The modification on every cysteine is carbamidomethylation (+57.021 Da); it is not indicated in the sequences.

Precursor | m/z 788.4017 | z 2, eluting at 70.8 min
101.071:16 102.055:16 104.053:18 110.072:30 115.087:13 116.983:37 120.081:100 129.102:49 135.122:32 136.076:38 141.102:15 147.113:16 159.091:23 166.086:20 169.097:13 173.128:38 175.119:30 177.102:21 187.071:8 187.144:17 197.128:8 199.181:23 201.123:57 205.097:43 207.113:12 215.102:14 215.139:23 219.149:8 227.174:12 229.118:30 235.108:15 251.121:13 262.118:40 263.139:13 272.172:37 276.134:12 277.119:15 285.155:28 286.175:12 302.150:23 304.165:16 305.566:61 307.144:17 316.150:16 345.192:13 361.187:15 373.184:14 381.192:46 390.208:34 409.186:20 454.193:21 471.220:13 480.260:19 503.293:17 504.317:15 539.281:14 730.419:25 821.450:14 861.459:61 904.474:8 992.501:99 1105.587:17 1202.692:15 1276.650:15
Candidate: ADLGNIMMNLLSQR
Conf.: 0.99
Modifications: none | Monoisotopic mass: 1574.7909 Da | Error: -1.3 ppm | Share of listed intensity explained: 26% | Bonds covered: 9 of 13 | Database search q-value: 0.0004 | Residues the ladder does not order: A1-D2, G4-N5, N9-L10, S12-Q13
Peaks accounted for: Q immonium (101.071) | M immonium (104.053) | y1 (175.119) | b2 (187.071) | internal-LGN (285.155) | y3-NH3 (373.184) | y3 (390.208) | b5-NH3 (454.193) | b5 (471.220) | y4 (503.293) | y6 (730.419) | y7 (861.459) | y8 (992.501) | y9 (1105.587) | y11 (1276.650)

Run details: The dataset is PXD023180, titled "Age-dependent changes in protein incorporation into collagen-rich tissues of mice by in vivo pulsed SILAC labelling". The sample material stems from Mus musculus. Recorded for this sample: treatment: pulsed SILAC heavy lysine diet. The proteins underwent trypsin digestion. The method of fragmentation was HCD.